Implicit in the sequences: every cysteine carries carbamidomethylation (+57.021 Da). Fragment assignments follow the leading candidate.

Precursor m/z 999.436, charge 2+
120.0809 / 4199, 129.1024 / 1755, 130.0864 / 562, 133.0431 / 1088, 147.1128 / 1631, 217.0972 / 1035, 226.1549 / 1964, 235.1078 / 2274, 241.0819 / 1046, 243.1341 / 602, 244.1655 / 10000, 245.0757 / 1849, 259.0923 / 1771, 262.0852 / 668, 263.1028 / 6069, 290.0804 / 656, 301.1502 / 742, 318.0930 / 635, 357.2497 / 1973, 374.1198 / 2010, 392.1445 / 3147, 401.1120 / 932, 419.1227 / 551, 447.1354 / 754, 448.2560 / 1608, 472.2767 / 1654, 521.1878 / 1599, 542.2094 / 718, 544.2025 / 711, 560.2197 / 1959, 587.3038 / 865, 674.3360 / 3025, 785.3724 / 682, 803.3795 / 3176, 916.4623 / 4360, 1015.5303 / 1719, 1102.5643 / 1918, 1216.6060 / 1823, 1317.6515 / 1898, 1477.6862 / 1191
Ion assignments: 147.1128: y1 +K; 244.1655: y2 +P; 357.2497: y3 +L; 472.2767: y4 +D; 587.3038: y5 +D; 674.3360: y6 +S; 803.3795: y7 +E; 916.4623: y8 +I; 1015.5303: y9 +V; 1102.5643: y10 +S; 1216.6060: y11 +N; 1317.6515: y12 +T; 1477.6862: y13 +C; 263.1028: b2 +FD; 392.1445: b3 +E; 521.1878: b4 +E; 129.1024: y1-H2O; 130.0864: y1-NH3; 226.1549: y2-H2O; 785.3724: y7-H2O; 235.1078: a2; 241.0819: int EE-H2O; 243.1341: int IE; 245.0757: int DE; 259.0923: int EE; 262.0852: int CT; 290.0804: int EC; 301.1502: int NSV; 318.0930: int SDD; 374.1198: int DEE; 401.1120: int EEC-H2O; 419.1227: int EEC; 447.1354: int ESDD; 120.0809: imm(F); 133.0431: imm(C(cam))
Likeliest peptide: FDEECTNSVIESDDLPK
Conf.: 0.99
PTMs: only the fixed ones
Elemental formula: C83H128N20O35S
Intensity explained: 92%
Cleavages seen: 15 of 16
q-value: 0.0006
Protein match: Spondin-1 (LOC118263364, A0A9R0E9Z2)
Neutral mass: 1996.857 Da

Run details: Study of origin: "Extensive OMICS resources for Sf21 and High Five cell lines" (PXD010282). The study's record names Spodoptera frugiperda and Trichoplusia ni. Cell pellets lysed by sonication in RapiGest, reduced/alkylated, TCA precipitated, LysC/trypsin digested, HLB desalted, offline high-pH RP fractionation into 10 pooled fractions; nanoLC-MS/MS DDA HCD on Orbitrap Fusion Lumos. Sample details: strain: Sf21; material: cells; extract: tryptic peptides, high pH reversed-phase prefractionated; method: MaxQuant Andromeda peak list, HCD FTMS. The digest was prepared with trypsin. Processing: isotope clusters collapsed and converted to charge 1; other peaks left as measured.